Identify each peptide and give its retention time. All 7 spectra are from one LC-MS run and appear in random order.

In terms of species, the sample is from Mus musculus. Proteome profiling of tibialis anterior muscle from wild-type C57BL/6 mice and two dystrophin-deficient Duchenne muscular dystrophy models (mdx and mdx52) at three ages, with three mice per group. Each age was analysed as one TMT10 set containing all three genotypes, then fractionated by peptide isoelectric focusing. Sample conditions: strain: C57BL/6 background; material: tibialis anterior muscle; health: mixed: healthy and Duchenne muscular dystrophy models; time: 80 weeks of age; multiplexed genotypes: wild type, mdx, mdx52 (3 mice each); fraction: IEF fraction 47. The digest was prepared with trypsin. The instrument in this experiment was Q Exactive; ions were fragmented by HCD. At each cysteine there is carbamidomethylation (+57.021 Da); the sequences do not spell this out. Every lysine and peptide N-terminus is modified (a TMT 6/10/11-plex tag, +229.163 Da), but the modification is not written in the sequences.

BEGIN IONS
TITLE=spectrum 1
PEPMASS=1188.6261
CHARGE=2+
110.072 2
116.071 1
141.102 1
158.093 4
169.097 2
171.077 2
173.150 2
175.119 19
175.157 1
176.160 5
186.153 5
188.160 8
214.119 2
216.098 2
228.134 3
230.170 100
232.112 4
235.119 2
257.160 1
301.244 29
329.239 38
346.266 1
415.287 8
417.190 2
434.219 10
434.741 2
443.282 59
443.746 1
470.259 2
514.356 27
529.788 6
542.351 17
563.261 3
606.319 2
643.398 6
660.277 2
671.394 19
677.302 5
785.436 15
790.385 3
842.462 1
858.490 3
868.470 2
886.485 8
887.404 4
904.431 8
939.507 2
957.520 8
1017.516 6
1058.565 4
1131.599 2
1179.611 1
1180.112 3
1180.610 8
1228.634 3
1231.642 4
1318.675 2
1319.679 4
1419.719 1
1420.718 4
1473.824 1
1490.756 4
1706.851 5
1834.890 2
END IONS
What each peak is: 175.119 [y1+]; 434.219 [y3+]; 563.261 [y4+]; 677.302 [y5+]; 790.385 [y6+]; 904.431 [y7+]; 1017.516 [y8+]; 1231.642 [y10+]; 1318.675 [y11+]; 1419.719 [y12+]; 1490.756 [y13+]; 1834.890 [y16+]; 329.239 [b1+]; 443.282 [b2+]; 542.351 [b3+]; 671.394 [b4+]; 785.436 [b5+]; 886.485 [b6+]; 957.520 [b7+]; 1058.565 [b8+]; 158.093 [y1-NH3+]; 257.160 [y2-NH3+]; 417.190 [y3-NH3+]; 660.277 [y5-NH3+]; 887.404 [y7-NH3+]; 868.470 [b6-H2O+]; 939.507 [b7-H2O+]; 1228.634 [b10-H2O+]; 301.244 [a1+]; 415.287 [a2+]; 514.356 [a3+]; 643.398 [a4+]; 858.490 [a6+]; 1179.611 [precursor-H2O++]; 1180.112 [precursor-NH3++]; 214.119 [internal-NV]; 216.098 [internal-NT]; 228.134 [internal-LN]; 230.170 [cleaved tag]; 1180.610 [precursor-NH3++ isotope]
Rank 1: VNVENTATSTILNINECVR
Confidence: 99%
Eluted at 51.7 min

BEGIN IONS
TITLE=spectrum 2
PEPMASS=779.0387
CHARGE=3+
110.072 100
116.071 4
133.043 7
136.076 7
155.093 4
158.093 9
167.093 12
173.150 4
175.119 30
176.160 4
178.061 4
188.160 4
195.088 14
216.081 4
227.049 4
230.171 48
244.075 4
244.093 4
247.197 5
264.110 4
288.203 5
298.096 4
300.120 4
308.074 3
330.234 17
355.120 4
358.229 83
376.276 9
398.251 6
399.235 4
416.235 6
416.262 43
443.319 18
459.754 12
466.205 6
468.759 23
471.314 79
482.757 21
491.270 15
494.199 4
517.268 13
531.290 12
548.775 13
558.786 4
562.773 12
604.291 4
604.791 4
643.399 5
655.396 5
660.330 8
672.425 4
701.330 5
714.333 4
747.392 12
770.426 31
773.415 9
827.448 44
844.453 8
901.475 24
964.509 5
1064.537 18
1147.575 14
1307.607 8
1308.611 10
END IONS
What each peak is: 175.119 [y1+]; 288.203 [y2+]; 416.262 [y3+]; 531.290 [y4+]; 660.330 [y5+]; 773.415 [y6+]; 844.453 [y7+]; 901.475 [y8+]; 1064.537 [y9+]; 358.229 [b1+]; 471.314 [b2+]; 655.396 [b4+]; 770.426 [b5+]; 827.448 [b6+]; 964.509 [b7+]; 482.757 [b7++]; 562.773 [b8++]; 158.093 [y1-NH3+]; 398.251 [y3-H2O+]; 399.235 [y3-NH3+]; 1147.575 [y10-CH4SO+]; 1307.607 [y11-CH4SO+]; 330.234 [a1+]; 443.319 [a2+]; 167.093 [internal-GH-CO]; 195.088 [internal-GH]; 244.093 [internal-DQ]; 298.096 [internal-HC]; 300.120 [internal-PSD]; 308.074 [internal-CM[Oxidation]]; 355.120 [internal-GHC]; 494.199 [internal-PSDGH]; 110.072 [immonium H]; 133.043 [immonium C(cam)]; 136.076 [immonium Y]; 230.171 [cleaved tag]; 1308.611 [y11-CH4SO+ isotope]
Rank 1: QIPSDGHCM[Oxidation]YGALEDQLR
Confidence: 99%
Eluted at 37.3 min

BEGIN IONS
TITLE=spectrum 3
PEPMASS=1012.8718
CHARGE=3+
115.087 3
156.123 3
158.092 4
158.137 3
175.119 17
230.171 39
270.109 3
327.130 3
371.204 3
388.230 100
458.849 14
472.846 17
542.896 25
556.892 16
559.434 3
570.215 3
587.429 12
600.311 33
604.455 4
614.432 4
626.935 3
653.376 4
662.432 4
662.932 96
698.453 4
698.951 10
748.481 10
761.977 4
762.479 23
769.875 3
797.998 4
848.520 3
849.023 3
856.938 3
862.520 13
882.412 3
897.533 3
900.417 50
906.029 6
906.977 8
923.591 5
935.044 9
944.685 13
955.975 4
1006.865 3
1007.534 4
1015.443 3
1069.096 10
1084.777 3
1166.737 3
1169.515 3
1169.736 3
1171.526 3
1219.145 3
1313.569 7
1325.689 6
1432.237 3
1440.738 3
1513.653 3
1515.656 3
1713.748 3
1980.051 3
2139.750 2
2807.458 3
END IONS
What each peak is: 175.119 [y1+]; 388.230 [y4+]; 600.311 [y6+]; 900.417 [y10+]; 1015.443 [y11+]; 1169.515 [y13+]; 1313.569 [y15+]; 1513.653 [y17+]; 587.429 [b1+]; 944.685 [b2+]; 472.846 [b2++]; 556.892 [b4++]; 662.932 [b6++]; 698.453 [b7++]; 762.479 [b8++]; 797.998 [b9++]; 862.520 [b10++]; 906.029 [b11++]; 1069.096 [b15++]; 1219.145 [b19++]; 158.092 [y1-NH3+]; 371.204 [y4-NH3+]; 882.412 [y10-H2O+]; 559.434 [a1+]; 1006.865 [precursor-H2O+++]; 270.109 [internal-PGD]; 327.130 [internal-GPGD]; 230.171 [cleaved tag]
Rank 1: KKPAPDAQAESGPGDGGGEPDGGVR
Confidence: 99%
Eluted at 21.4 min

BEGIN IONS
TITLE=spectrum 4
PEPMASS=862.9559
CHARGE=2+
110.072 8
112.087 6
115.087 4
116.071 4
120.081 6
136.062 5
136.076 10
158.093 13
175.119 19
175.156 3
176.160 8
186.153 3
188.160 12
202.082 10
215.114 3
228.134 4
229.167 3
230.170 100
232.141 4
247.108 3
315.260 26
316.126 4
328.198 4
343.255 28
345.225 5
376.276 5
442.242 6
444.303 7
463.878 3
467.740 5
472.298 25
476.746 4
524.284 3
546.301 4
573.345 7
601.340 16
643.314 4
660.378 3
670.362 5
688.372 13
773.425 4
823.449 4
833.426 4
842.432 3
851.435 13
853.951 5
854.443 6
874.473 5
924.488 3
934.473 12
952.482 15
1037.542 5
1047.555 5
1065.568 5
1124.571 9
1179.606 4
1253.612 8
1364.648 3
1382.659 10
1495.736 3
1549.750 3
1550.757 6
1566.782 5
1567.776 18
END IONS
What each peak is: 175.119 [y1+]; 232.141 [y2+]; 345.225 [y3+]; 546.301 [y5+]; 773.425 [y7+]; 874.473 [y8+]; 1037.542 [y9+]; 1124.571 [y10+]; 1253.612 [y11+]; 1382.659 [y12+]; 343.255 [b1+]; 472.298 [b2+]; 601.340 [b3+]; 688.372 [b4+]; 851.435 [b5+]; 952.482 [b6+]; 1065.568 [b7+]; 1179.606 [b8+]; 158.093 [y1-NH3+]; 215.114 [y2-NH3+]; 328.198 [y3-NH3+]; 442.242 [y4-NH3+]; 643.314 [y6-NH3+]; 1364.648 [y12-H2O+]; 670.362 [b4-H2O+]; 833.426 [b5-H2O+]; 934.473 [b6-H2O+]; 1047.555 [b7-H2O+]; 315.260 [a1+]; 444.303 [a2+]; 573.345 [a3+]; 660.378 [a4+]; 924.488 [a6+]; 853.951 [precursor-H2O++]; 854.443 [precursor-NH3++]; 202.082 [internal-NS]; 228.134 [internal-LN]; 316.126 [internal-NSN]; 112.087 [immonium R-NH3]; 136.076 [immonium Y]; 230.170 [cleaved tag]
Rank 1: IEESYTLNSNLGR
Confidence: 99%
Eluted at 42.0 min

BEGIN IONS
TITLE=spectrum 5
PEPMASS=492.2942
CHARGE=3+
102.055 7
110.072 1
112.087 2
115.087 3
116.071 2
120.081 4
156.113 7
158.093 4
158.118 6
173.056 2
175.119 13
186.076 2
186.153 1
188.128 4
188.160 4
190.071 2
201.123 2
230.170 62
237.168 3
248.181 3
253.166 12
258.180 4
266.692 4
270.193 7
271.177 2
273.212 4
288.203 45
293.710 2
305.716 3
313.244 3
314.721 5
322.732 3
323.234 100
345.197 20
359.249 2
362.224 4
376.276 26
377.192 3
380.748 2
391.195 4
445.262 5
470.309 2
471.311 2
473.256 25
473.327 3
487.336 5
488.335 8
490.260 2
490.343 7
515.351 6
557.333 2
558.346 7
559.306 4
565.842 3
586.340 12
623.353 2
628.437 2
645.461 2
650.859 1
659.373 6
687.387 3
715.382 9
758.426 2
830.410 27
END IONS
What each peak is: 376.276 [y1+]; 266.692 [y2++]; 645.461 [y3+]; 323.234 [y3++]; 380.748 [y4++]; 565.842 [y7++]; 345.197 [b1+]; 473.256 [b2+]; 586.340 [b3+]; 715.382 [b4+]; 830.410 [b5+]; 359.249 [y1-NH3+]; 515.351 [y2-NH3+]; 258.180 [y2-NH3++]; 628.437 [y3-NH3+]; 314.721 [y3-NH3++]; 557.333 [y7-NH3++]; 558.346 [a3+]; 687.387 [a4+]; 270.193 [internal-LR]; 102.055 [immonium E]; 112.087 [immonium R-NH3]; 230.170 [cleaved tag]
Rank 1: DQLEDLRK
Confidence: 99%
Eluted at 29.7 min

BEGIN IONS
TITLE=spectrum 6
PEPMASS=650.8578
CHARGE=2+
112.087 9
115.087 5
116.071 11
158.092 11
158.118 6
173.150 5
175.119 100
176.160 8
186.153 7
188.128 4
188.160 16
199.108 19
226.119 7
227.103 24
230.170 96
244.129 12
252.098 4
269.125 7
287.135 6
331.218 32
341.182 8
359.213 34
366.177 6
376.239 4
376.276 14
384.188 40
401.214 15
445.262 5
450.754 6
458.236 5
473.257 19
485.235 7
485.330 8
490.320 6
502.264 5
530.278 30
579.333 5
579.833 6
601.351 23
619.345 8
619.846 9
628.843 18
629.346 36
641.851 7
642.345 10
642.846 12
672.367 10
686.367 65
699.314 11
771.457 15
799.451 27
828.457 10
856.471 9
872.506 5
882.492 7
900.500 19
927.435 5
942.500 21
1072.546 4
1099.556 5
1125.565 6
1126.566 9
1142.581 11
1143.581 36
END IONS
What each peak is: 175.119 [y1+]; 401.214 [y3+]; 502.264 [y4+]; 672.367 [y6+]; 828.457 [y8+]; 942.500 [y9+]; 359.213 [b1+]; 473.257 [b2+]; 530.278 [b3+]; 629.346 [b4+]; 686.367 [b5+]; 799.451 [b6+]; 900.500 [b7+]; 158.092 [y1-NH3+]; 287.135 [y2-NH3+]; 384.188 [y3-NH3+]; 485.235 [y4-NH3+]; 882.492 [b7-H2O+]; 331.218 [a1+]; 445.262 [a2+]; 601.351 [a4+]; 771.457 [a6+]; 872.506 [a7+]; 641.851 [precursor-H2O++]; 642.345 [precursor-NH3++]; 199.108 [internal-TP]; 227.103 [internal-PE]; 112.087 [immonium R-NH3]; 230.170 [cleaved tag]; 642.846 [precursor-NH3++ isotope]
Rank 1: ENGVGITPER
Confidence: 99%
Eluted at 25.0 min

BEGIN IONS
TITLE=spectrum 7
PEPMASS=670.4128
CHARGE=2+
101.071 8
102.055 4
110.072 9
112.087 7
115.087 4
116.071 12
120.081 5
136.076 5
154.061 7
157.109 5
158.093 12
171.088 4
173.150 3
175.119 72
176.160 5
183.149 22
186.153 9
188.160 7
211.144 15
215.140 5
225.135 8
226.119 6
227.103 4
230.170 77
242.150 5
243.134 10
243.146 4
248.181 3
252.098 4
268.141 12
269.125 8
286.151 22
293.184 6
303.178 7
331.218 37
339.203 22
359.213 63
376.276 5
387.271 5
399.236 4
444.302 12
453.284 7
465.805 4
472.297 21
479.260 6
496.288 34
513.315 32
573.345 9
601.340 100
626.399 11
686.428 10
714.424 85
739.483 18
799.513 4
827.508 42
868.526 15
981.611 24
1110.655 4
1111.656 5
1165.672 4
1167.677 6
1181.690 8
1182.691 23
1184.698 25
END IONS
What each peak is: 175.119 [y1+]; 303.178 [y2+]; 513.315 [y4+]; 626.399 [y5+]; 739.483 [y6+]; 868.526 [y7+]; 981.611 [y8+]; 359.213 [b1+]; 472.297 [b2+]; 601.340 [b3+]; 714.424 [b4+]; 827.508 [b5+]; 157.109 [y1-H2O+]; 158.093 [y1-NH3+]; 286.151 [y2-NH3+]; 399.236 [y3-NH3+]; 496.288 [y4-NH3+]; 331.218 [a1+]; 444.302 [a2+]; 573.345 [a3+]; 686.428 [a4+]; 799.513 [a5+]; 183.149 [internal-IP-CO]; 211.144 [internal-IP]; 215.140 [internal-IE-CO]; 242.150 [internal-LQ]; 243.134 [internal-IE]; 339.203 [internal-PLQ]; 101.071 [immonium Q]; 102.055 [immonium E]; 112.087 [immonium R-NH3]; 230.170 [cleaved tag]
Rank 1: EIEIIPLQR
Confidence: 99%
Eluted at 50.5 min